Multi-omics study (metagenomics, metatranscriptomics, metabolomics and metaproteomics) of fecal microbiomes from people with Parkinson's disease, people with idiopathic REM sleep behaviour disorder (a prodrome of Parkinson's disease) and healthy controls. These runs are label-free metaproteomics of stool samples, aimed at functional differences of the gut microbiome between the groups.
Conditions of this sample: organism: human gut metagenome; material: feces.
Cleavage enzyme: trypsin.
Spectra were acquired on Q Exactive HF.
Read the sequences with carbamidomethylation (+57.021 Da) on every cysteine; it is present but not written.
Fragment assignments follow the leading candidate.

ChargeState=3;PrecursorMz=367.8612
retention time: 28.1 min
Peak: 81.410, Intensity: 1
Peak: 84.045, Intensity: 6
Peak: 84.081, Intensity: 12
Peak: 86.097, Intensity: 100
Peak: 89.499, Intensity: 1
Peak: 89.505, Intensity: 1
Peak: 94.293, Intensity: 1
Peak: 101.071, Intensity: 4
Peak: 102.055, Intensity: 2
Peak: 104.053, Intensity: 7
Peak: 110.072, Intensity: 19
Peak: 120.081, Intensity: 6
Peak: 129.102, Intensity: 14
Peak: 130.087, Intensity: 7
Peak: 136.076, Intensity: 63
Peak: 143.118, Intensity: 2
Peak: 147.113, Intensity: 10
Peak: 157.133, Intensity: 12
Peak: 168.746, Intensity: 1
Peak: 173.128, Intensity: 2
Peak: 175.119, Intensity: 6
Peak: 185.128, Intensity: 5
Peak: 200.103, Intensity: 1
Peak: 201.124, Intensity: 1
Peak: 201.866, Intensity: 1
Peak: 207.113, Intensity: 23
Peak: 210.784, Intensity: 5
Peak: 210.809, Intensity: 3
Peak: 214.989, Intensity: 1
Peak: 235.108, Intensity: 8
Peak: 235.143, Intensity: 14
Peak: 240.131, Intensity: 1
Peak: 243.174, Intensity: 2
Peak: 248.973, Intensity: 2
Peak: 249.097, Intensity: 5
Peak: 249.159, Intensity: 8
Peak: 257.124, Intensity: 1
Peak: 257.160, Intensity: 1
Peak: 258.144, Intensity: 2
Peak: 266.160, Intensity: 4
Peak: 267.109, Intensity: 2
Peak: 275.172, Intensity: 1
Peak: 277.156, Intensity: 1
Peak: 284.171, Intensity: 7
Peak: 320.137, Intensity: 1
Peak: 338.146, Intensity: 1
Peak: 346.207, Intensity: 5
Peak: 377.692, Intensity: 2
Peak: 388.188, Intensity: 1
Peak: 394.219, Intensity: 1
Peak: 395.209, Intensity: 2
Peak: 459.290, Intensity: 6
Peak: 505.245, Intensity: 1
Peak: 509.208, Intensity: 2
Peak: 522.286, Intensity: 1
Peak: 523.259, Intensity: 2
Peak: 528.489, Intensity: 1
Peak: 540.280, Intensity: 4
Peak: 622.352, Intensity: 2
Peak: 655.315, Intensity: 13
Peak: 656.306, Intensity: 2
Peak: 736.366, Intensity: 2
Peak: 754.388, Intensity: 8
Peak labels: 147.113 y1 +K, 284.171 y2 +H, 655.315 y5 +DQQ, 754.388 y6 +V, 377.692 y6²⁺, 185.128 b2 +LA, 129.102 y1-H2O, 130.087 y1-NH3, 266.160 y2-H2O, 394.219 y3-H2O, 523.259 y4-NH3, 736.366 y6-H2O, 157.133 a2, 207.113 int. AY-CO, 235.108 int. AY, 257.124 int. QQ, 509.208 int. DQQH, 84.045 Imm-Q-NH3, 84.081 Imm-K-NH3, 86.097 Imm-L/I, 101.071 Imm-Q, 110.072 Imm-H, 136.076 Imm-Y
Best hit: LAYVDQQHK
Probability correct: 0.99
PTMs: none | Chemical formula: C49H76N14O15 | Calculated mass: 1100.5615 Da | Cleavages seen: 5 of 8 | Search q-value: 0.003 | Precursor neutral mass: 1100.562 Da